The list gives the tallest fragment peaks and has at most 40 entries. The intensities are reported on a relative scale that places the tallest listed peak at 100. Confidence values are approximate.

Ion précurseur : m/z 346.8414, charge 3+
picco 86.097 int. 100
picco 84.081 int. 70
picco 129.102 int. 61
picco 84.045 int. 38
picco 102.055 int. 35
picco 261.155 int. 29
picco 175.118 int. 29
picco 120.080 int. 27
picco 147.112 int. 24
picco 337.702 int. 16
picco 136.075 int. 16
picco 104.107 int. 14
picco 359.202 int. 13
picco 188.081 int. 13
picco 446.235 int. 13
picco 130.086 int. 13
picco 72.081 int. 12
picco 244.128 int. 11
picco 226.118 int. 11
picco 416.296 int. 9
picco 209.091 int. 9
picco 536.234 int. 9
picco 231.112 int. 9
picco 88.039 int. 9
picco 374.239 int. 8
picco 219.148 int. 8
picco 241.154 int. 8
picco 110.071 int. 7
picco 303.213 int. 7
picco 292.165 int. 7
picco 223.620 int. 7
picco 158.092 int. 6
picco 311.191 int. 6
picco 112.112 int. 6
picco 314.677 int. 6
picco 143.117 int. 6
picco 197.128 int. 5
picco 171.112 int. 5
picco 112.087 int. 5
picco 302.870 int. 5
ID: KYEDEINK
Confidence in the match: very strong, 99%
Modified residues: none | Matched intensity: 62% | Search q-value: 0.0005 | Measured neutral mass: 1037.502 Da
Annotation: 84.045 immonium E-H2O, 84.081 immonium K-NH3, 86.097 immonium L/I, 88.039 immonium D, 102.055 immonium E, 129.102 y1-H2O, 130.086 y1-NH3, 136.075 immonium Y, 147.112 y1, 244.128 y2-NH3, 261.155 y2, 292.165 b2, 374.239 y3, 536.234 b4

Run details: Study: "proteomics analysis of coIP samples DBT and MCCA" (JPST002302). Biological source: Mus musculus. Conditions of this sample: genotype: wild type; treatment: anti-MCCA antibody pull-down. Cleavage enzyme: trypsin. Instrument used: Q Exactive. Fragmentation used: HCD.